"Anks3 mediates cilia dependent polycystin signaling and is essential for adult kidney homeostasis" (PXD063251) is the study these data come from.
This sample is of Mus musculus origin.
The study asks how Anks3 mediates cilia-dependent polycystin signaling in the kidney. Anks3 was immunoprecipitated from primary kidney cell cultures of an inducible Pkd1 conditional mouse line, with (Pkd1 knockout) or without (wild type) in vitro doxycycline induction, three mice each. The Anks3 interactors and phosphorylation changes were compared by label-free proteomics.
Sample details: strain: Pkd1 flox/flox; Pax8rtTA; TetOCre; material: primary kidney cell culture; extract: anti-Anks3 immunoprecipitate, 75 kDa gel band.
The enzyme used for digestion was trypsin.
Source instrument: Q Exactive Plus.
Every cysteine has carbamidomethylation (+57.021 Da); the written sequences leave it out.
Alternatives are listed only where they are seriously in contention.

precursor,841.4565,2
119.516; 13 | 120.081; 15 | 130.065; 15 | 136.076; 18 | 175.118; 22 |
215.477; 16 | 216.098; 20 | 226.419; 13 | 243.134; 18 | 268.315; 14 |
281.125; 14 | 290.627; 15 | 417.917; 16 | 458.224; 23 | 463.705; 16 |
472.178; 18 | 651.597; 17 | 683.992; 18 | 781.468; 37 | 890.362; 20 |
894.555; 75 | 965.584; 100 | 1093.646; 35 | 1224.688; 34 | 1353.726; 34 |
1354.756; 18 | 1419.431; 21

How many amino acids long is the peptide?
15 residues.

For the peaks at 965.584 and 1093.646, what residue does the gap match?
Gap of 128.062 observed, consistent with residue mass 128.059 for glutamine (Q).

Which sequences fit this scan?
NTIEMQAITALAHLR
Reliability: 99%

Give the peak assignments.
175.118 = y1, 216.098 = b2, 243.134 = IE internal, 458.224 = b4, 781.468 = y7, 894.555 = y8, 965.584 = y9, 1093.646 = y10, 1224.688 = y11, 1353.726 = y12

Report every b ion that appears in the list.
b2 and b4.

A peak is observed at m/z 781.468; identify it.
The ion y7 gives the peak at m/z 781.468; it corresponds to the last 7 residues (TALAHLR), charge 1+.

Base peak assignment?
Peak at m/z 965.584, assigned y9: the last 9 residues (AITALAHLR), charge 1+.